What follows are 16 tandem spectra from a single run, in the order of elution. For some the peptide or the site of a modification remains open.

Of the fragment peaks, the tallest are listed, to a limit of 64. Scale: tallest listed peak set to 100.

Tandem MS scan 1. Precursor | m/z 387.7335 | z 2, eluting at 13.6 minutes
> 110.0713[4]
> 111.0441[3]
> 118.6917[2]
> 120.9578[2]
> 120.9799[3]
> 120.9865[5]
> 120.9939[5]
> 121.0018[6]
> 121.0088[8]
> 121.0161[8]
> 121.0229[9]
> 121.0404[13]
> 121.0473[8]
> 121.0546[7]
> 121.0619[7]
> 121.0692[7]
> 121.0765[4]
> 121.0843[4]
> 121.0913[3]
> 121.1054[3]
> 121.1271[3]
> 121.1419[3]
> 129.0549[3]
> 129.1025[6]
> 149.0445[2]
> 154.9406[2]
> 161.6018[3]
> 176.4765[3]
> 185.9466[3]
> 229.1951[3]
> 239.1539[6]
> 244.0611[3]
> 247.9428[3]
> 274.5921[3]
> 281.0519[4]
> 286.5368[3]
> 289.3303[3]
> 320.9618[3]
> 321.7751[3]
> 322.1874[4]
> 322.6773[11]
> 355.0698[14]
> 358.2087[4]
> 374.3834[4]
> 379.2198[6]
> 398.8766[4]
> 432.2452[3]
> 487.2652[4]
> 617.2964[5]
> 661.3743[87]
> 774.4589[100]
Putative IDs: no reliable match

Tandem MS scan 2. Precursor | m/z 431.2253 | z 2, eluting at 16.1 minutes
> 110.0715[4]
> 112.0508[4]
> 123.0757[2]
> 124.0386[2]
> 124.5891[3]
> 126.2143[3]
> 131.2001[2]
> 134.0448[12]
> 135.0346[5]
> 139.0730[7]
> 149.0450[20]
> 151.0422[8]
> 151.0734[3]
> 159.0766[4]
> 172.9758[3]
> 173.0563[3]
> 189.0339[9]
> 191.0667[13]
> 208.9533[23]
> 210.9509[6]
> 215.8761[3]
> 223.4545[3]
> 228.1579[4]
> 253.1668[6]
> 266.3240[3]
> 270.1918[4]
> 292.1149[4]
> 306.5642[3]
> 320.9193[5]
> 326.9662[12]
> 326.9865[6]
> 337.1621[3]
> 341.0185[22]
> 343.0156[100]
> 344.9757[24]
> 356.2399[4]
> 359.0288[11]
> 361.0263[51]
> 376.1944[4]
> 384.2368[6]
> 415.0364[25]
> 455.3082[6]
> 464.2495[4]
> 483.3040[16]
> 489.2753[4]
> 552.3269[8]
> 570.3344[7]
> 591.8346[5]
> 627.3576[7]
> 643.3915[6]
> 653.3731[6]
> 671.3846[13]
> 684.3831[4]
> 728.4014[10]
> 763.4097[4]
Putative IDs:
1. LRNVSTGD (0.95)
Monoisotopic mass: 860.4352 Da; Protein match: Keratin, type I cytoskeletal 10 (KRT10, P13645); Location: 294-301
Fragment ions: {"483.3040": "b4+", "191.0667": "y2+", "671.3846": "b6+", "134.0448": "y1+", "728.4014": "b7+", "552.3269": "b5-H2O+", "570.3344": "b5+", "384.2368": "b3+", "653.3731": "b6-H2O+", "455.3082": "a4+", "643.3915": "a6+", "253.1668": "b2-NH3+", "356.2399": "a3+", "292.1149": "y3+", "270.1918": "b2+", "173.0563": "y2-H2O+"}

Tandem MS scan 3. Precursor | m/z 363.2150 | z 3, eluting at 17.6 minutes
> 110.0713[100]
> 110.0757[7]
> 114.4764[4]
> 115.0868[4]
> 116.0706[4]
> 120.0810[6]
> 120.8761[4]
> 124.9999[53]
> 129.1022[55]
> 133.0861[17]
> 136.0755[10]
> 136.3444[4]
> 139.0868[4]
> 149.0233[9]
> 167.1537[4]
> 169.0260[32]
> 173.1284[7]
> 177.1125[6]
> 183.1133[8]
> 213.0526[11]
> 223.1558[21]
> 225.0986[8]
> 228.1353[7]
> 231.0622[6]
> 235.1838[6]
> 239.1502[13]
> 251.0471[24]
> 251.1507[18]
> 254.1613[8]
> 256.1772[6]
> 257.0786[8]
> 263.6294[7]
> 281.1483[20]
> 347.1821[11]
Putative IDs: not identified

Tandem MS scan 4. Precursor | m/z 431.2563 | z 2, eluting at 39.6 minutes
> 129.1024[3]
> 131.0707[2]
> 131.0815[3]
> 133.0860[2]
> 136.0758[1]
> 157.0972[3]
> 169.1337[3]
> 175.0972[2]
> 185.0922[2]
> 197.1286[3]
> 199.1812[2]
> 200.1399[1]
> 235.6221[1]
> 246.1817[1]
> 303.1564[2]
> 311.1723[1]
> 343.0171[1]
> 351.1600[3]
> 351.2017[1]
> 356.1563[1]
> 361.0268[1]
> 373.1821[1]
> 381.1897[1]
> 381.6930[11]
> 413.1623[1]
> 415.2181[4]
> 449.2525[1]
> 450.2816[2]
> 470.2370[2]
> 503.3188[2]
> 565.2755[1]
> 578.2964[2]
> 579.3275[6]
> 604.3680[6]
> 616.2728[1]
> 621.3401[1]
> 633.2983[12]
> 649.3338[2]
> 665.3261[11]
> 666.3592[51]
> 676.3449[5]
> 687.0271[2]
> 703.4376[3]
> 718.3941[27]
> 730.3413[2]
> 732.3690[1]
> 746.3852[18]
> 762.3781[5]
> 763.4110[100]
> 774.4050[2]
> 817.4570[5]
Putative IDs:
1. SAVTSVAKV (0.75)
Fragment ions: {"604.3680": "y6+", "703.4376": "y7+", "131.0815": "a2+", "503.3188": "y5+", "246.1817": "y2+"}

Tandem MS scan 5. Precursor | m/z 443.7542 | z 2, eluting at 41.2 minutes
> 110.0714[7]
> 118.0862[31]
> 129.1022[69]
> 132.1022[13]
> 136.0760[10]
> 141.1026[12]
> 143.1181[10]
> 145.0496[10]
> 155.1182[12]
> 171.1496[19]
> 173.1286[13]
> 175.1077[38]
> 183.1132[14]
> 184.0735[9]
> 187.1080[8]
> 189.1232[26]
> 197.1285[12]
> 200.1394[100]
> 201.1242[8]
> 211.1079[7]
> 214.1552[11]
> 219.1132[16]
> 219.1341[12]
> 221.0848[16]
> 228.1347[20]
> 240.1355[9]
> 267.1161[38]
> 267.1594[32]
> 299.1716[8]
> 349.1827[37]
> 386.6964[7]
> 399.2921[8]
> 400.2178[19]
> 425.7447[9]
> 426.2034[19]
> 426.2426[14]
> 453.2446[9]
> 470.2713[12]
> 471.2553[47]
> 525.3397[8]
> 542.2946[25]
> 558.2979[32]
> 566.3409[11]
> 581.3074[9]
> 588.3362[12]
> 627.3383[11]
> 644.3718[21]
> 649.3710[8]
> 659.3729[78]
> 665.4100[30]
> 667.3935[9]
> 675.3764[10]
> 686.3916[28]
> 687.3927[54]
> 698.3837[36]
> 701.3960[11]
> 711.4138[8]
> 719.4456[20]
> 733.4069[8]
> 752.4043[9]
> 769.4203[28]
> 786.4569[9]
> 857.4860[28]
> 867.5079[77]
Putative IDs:
1. NLAKEAAAV (0.85)
Monoisotopic mass: 885.4920 Da; Protein match: Methionine adenosyltransferase 2 subunit beta (MAT2B, Q9NZL9); Location: 119-127
Fragment ions: {"200.1394": "a2+", "659.3729": "y7+", "698.3837": "b7+", "118.0862": "y1+", "769.4203": "b8+", "189.1232": "y2+", "228.1347": "b2+", "400.2178": "int. AKEA", "588.3362": "y6+", "299.1716": "b3+", "211.1079": "b2-NH3+"}

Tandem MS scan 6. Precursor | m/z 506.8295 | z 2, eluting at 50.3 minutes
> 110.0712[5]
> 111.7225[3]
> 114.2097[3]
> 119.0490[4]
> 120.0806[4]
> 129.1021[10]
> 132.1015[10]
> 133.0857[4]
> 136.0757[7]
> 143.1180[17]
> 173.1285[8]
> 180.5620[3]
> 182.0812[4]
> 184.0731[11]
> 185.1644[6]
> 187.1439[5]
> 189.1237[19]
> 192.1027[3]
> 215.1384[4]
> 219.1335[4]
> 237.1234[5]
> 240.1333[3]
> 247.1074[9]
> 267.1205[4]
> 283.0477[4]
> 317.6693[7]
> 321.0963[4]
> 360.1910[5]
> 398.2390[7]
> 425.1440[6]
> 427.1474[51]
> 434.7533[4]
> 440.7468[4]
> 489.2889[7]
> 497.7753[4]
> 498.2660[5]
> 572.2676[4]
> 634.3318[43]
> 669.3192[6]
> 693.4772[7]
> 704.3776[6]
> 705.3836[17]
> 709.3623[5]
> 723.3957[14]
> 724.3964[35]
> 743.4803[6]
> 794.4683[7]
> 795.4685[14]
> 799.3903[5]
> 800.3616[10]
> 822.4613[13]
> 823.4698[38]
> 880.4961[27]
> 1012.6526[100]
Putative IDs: no reliable match

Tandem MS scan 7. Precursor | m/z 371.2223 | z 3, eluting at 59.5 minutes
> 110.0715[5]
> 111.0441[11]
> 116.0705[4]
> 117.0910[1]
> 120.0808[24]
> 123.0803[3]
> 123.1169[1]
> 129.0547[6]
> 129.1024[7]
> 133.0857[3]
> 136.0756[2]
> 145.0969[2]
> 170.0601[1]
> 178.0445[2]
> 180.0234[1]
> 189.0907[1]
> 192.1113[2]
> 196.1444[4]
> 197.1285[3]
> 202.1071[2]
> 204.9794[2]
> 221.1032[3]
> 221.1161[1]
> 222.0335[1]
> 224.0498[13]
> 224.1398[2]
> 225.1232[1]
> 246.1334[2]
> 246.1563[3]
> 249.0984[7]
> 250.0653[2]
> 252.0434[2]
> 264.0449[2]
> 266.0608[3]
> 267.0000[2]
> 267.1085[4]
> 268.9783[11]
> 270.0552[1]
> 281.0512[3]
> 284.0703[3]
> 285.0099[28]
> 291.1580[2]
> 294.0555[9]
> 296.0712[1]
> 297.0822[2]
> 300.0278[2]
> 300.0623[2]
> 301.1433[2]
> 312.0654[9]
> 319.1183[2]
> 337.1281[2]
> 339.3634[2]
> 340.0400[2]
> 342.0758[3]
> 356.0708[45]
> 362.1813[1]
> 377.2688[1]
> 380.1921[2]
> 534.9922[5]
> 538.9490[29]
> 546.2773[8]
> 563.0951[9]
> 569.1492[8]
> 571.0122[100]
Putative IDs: none found

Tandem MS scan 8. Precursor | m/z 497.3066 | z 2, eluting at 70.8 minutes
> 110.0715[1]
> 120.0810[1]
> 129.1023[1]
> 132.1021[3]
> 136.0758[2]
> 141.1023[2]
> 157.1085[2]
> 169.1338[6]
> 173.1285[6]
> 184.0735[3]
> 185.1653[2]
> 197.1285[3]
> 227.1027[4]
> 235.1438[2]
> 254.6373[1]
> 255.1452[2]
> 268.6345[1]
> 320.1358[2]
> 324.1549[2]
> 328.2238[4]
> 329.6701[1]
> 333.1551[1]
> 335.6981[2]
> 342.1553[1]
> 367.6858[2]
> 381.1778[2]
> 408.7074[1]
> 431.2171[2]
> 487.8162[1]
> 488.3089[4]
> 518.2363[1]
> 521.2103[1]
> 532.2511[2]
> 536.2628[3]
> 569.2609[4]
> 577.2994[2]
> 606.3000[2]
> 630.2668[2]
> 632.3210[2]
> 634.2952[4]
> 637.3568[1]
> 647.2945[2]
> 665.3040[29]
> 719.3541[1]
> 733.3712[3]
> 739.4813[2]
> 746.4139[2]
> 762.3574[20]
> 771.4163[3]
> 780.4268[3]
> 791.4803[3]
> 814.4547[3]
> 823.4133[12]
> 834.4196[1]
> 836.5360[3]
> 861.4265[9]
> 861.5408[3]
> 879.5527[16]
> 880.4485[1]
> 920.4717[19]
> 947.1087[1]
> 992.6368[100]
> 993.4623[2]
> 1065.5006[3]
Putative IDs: not identified

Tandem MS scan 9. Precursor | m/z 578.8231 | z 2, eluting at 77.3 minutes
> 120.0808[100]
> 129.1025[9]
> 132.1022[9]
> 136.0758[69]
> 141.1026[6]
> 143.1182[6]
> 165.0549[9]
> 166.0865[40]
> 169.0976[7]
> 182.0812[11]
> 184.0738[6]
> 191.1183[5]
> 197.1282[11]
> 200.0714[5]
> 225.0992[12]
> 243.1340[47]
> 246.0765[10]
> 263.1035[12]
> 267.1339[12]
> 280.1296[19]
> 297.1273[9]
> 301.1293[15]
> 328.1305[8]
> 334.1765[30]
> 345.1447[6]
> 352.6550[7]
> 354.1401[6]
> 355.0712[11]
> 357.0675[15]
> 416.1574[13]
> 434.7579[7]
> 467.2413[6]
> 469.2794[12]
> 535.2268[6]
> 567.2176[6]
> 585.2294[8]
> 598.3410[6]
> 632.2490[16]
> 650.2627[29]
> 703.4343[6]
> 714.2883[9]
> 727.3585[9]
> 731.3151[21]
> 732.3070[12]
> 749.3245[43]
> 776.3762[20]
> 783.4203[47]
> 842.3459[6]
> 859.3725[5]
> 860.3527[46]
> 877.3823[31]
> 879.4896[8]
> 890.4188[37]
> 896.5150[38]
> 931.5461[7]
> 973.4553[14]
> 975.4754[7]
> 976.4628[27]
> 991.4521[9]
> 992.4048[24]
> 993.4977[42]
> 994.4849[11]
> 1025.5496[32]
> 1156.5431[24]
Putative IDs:
1. KPMLQQGIEL (0.70)
Fragment ions: {"783.4203": "b7+", "243.1340": "y2-H2O+", "896.5150": "b8+", "1025.5496": "b9+", "132.1022": "y1+", "879.4896": "b8-NH3+", "598.3410": "b5+"}
Probable co-eluting peptide: YHDFSVQNF, 2+, precursor 578.76. Ions: y1+ 166.0865, y2+ 280.1296, b2+ 301.1293, b3+ 416.1574, b5+ 650.2627, b6+ 749.3245, b7+ 877.3823

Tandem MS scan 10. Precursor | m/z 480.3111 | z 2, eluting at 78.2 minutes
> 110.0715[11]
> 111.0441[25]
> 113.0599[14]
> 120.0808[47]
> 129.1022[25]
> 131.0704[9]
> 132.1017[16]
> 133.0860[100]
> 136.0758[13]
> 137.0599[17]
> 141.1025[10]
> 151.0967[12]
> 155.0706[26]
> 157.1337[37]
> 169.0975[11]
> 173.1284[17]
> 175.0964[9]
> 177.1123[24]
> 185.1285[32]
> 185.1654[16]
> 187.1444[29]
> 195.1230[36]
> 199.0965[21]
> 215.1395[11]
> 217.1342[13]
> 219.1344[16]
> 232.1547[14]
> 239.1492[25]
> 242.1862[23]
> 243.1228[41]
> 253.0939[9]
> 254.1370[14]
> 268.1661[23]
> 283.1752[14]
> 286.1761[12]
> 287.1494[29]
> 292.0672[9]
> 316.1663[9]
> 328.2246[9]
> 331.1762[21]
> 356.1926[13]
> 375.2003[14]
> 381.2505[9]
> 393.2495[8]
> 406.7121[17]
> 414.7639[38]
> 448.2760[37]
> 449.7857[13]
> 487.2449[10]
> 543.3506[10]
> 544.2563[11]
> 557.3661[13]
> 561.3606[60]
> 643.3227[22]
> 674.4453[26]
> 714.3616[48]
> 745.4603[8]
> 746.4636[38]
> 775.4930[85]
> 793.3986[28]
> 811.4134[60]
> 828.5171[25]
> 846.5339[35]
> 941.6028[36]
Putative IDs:
1. IATLLKTSL (0.60)
2. IATILKSTL (0.40)
The evidence is split between these peptides.
Fragment ions under the best match: {"775.4930": "y7+", "561.3606": "y5+", "414.7639": "b8++", "448.2760": "y4+", "157.1337": "a2+", "846.5339": "y8+", "185.1285": "b2+", "674.4453": "y6+", "828.5171": "b8+", "268.1661": "b3-H2O+", "219.1344": "y2+", "132.1017": "y1+", "286.1761": "b3+", "543.3506": "y5-H2O+", "381.2505": "b4-H2O+", "328.2246": "int. TLL"}
Probable co-eluting peptide: FPAVGMHSL, 2+, precursor 479.75. Ions: b3+ 316.1663, y3+ 356.1926, y5+ 544.2563, y6+ 643.3227, y7+ 714.3616, y8+ 811.4134

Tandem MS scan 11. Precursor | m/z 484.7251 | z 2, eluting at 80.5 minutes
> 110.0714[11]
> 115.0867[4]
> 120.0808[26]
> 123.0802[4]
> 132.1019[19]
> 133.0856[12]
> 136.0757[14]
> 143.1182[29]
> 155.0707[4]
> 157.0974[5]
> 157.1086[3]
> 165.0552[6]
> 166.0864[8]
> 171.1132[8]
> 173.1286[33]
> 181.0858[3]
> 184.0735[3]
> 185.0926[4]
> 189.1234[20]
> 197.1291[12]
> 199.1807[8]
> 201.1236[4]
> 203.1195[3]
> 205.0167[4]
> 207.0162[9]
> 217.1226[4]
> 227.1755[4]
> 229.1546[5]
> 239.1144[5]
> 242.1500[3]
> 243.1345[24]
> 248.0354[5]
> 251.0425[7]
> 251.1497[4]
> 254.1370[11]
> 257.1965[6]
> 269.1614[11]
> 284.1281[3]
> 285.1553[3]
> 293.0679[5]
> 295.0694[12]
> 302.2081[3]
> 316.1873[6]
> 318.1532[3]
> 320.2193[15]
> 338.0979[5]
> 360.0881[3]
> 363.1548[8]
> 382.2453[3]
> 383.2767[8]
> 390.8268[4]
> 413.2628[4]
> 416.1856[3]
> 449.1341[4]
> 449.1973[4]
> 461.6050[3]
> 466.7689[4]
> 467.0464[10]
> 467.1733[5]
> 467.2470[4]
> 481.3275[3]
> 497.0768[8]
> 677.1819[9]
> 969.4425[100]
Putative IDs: unassigned

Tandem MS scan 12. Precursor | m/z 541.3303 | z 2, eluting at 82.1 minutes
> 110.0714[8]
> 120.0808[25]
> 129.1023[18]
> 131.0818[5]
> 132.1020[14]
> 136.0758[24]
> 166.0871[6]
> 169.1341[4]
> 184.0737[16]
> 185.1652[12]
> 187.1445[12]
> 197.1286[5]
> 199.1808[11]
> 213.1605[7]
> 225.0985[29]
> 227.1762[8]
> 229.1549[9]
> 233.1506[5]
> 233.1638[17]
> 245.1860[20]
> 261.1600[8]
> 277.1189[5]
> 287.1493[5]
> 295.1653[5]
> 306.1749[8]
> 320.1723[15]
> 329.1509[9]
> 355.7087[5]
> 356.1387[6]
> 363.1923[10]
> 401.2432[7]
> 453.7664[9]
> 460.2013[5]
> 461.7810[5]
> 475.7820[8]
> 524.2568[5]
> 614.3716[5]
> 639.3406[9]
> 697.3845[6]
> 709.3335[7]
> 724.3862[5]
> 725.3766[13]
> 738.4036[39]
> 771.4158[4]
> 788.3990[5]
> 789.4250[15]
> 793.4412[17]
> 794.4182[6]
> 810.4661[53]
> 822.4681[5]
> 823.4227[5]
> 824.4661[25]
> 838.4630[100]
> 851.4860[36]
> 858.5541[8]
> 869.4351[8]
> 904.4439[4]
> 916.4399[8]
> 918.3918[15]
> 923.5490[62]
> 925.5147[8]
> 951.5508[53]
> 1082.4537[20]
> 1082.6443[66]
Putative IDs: unassigned

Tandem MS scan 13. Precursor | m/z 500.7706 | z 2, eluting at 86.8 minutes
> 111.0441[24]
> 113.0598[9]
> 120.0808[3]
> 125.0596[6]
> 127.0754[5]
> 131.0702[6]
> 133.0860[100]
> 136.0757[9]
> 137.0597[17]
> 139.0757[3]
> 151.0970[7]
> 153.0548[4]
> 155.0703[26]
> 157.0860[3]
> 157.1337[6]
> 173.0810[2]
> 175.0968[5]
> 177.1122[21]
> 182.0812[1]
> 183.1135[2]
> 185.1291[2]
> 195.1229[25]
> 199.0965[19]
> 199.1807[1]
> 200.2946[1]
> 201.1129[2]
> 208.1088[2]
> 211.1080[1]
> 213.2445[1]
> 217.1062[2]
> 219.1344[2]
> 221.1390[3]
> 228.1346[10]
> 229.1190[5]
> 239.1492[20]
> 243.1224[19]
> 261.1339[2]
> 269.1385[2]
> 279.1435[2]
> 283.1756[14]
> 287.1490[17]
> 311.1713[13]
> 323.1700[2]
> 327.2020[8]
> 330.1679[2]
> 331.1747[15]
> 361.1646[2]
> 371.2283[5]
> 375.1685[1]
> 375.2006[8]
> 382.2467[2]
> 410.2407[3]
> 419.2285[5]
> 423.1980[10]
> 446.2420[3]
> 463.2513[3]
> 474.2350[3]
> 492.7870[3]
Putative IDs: no confident match

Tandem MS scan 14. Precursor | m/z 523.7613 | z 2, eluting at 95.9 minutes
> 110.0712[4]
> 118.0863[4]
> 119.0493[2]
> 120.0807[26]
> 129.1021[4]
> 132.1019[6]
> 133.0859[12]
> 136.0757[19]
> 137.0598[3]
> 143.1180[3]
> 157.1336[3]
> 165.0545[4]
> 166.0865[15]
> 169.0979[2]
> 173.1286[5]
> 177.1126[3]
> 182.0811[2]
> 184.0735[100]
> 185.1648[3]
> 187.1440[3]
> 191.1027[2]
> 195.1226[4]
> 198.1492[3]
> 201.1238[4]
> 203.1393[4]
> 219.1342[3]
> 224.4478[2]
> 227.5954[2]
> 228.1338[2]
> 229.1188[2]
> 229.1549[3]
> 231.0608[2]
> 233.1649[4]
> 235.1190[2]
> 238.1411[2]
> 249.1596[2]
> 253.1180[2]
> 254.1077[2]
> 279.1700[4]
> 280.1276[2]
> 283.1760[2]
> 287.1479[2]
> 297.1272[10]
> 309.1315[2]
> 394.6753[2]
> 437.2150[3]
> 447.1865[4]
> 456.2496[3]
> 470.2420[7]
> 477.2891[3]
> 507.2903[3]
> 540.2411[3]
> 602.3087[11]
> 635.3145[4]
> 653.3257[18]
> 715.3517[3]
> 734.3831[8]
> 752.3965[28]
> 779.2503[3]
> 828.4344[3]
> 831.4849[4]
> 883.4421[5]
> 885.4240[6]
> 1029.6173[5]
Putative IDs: none found

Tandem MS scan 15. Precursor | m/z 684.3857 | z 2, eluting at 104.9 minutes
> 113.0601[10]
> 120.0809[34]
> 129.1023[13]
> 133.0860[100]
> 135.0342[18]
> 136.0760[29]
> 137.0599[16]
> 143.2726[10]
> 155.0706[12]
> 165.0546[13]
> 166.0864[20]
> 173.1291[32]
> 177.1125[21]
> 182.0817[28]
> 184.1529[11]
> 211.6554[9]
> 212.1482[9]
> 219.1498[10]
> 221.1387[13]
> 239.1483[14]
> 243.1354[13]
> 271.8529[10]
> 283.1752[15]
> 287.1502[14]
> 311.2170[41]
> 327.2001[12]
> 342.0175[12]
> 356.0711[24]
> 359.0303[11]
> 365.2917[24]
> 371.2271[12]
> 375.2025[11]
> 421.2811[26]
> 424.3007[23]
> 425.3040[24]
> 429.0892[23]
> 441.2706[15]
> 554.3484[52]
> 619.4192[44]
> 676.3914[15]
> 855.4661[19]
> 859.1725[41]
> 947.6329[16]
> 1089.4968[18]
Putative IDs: no peptide assigned

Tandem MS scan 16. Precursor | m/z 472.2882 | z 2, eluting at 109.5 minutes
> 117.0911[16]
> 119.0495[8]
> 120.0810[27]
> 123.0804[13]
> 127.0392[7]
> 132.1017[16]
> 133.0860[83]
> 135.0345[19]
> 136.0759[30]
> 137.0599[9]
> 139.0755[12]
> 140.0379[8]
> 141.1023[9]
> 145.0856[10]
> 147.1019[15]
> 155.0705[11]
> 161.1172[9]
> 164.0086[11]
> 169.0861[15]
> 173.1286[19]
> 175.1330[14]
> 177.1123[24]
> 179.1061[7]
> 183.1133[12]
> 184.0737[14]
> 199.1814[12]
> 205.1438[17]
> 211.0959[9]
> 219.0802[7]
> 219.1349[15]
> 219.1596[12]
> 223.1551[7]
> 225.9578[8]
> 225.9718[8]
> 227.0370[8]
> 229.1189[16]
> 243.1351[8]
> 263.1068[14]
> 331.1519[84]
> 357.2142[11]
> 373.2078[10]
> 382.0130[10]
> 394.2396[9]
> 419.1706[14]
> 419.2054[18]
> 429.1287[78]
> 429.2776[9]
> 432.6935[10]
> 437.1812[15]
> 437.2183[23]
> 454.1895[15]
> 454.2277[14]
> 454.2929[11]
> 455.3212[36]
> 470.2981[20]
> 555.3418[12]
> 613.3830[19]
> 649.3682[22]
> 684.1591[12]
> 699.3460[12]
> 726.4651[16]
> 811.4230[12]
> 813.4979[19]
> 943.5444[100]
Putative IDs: unknown

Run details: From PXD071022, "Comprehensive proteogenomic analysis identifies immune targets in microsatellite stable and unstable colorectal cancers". Species: Homo sapiens. The analysis was done without digesting the sample with a protease. The mass spectrometer was Orbitrap Ascend.